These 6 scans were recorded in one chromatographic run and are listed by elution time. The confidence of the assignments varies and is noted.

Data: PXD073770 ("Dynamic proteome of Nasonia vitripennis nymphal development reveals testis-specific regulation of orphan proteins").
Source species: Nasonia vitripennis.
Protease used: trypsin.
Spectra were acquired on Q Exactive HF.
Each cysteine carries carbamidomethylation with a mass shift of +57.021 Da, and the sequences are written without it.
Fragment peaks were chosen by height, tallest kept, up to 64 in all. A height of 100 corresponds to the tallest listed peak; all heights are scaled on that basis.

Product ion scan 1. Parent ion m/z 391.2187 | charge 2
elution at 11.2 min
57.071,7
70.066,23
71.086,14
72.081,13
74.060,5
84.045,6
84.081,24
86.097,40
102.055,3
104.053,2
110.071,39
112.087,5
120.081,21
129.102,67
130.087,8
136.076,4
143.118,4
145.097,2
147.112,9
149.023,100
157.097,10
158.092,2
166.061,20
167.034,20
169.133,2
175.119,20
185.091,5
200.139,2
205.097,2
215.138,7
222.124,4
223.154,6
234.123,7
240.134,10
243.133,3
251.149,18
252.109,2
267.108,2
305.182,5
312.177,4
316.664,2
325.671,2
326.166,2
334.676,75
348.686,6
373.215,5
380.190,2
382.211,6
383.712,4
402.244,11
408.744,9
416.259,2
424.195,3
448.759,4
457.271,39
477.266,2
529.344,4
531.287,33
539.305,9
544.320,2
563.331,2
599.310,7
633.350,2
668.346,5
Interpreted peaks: y1 +R (175.119), y5 (531.287), y6 +H (668.346), y6^2 (334.676), b2 +LH (251.149), b4^2 +LD (240.134), y1-NH3 (158.092), y6-H2O^2 (325.671), y6-NH3^2 (326.166), a2 (223.154), parent-H2O^2 (382.211), imm. L/I (86.097), imm. H (110.071), imm. R-NH3 (112.087)
ID: LHLDGAR
Estimated probability: 40%
Alternative assignments: none close

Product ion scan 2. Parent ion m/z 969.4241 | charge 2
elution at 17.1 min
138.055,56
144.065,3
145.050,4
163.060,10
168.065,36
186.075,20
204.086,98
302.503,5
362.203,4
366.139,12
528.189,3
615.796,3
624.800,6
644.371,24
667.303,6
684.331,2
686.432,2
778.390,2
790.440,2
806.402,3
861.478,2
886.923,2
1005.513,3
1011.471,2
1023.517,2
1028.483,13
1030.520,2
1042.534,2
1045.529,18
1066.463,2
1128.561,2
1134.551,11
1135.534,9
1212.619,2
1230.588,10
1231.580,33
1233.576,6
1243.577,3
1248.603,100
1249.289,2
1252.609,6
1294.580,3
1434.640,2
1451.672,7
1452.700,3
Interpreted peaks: no ion series assigned
ID: not identified

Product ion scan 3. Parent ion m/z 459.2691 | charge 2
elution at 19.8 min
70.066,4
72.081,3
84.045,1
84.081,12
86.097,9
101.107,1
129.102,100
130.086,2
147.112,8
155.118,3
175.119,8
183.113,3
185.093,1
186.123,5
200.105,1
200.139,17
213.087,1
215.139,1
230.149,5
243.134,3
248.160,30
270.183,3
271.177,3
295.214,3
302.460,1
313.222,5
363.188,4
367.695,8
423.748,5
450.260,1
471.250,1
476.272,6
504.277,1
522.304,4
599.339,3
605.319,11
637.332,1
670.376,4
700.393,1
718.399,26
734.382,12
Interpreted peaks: y1 +K (147.112), y2 +T (248.160), y3 +D (363.188), y4 +I (476.272), y5 +E (605.319), y6 +L (718.399), y7^2 +K (423.748), b2 +AK (200.139), b3 +L (313.222), b6 +EID (670.376), y1-H2O (129.102), y1-NH3 (130.086), y2-H2O (230.149), y6-H2O (700.393), b2-NH3 (183.113), b3-H2O (295.214), parent-H2O^2 (450.260), int LE-CO (215.139), int LE (243.134), imm. E-H2O (84.045), imm. K-NH3 (84.081), imm. L/I (86.097), imm. K (101.107)
ID: AKLEIDTK
Estimated probability: 99%
Alternative assignments: none close
Taxon: Nasonia vitripennis
Order not fixed by the main ion series: none

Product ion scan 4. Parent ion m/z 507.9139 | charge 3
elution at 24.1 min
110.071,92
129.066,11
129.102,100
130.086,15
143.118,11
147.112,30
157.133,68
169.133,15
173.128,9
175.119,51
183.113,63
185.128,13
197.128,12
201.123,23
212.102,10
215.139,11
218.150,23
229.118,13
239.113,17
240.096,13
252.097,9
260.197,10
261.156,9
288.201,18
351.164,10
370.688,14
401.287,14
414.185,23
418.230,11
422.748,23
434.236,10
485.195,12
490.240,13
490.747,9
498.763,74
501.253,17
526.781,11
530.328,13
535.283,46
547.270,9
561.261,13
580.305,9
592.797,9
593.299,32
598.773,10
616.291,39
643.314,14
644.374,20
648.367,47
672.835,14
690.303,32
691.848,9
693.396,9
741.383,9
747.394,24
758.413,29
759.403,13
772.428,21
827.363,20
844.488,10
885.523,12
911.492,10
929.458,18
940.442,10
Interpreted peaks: no ion series assigned
ID: no peptide assigned
Seems to contain ions of: HTVEILHEEQER/3 at m/z 507.25, with y1 (175.119), b2 (239.113), y4 (561.261), b5 (580.305), y5 (690.303), b6 (693.396), y6 (827.363), y7 (940.442)

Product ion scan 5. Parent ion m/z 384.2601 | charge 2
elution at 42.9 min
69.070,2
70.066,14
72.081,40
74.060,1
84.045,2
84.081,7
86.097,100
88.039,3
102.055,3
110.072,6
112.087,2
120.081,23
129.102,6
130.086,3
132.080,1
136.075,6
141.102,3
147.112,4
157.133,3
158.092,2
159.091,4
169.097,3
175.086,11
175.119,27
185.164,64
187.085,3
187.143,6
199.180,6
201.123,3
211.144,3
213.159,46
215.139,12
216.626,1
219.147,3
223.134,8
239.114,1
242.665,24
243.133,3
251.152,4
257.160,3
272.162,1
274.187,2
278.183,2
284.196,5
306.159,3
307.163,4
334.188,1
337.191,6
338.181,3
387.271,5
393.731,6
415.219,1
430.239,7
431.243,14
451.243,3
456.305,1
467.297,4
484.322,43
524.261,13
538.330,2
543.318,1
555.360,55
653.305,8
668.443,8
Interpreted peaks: y1 +R (175.119), y2 +V (274.187), y3 +L (387.271), y4 +P (484.322), y4^2 (242.665), y5 +A (555.360), y5^2 (278.183), y6 +L (668.443), b2 +VL (213.159), b3 +A (284.196), y1-NH3 (158.092), y2-NH3 (257.160), y4-NH3 (467.297), y5-NH3 (538.330), a2 (185.164), int AP-CO (141.102), int AP (169.097), int PL (211.144), imm. P (70.066), imm. V (72.081), imm. L/I (86.097), imm. R-NH3 (112.087)
ID: VLAPLVR
Estimated probability: 95%
Alternative assignments: none close
Taxon: Nasonia vitripennis
Order not fixed by the main ion series: none

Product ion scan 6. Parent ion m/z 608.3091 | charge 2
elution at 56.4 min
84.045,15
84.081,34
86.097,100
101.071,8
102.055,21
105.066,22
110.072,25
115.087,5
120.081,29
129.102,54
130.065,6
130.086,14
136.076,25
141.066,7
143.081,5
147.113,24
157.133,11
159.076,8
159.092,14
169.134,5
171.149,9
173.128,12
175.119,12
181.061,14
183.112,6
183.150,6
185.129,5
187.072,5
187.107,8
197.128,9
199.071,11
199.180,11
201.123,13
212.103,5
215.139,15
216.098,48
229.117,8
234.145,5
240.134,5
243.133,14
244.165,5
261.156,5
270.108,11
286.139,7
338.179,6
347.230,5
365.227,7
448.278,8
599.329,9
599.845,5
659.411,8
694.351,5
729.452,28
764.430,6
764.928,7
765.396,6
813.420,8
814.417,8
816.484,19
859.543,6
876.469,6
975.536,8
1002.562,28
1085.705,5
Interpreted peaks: no ion series assigned
ID: no peptide assigned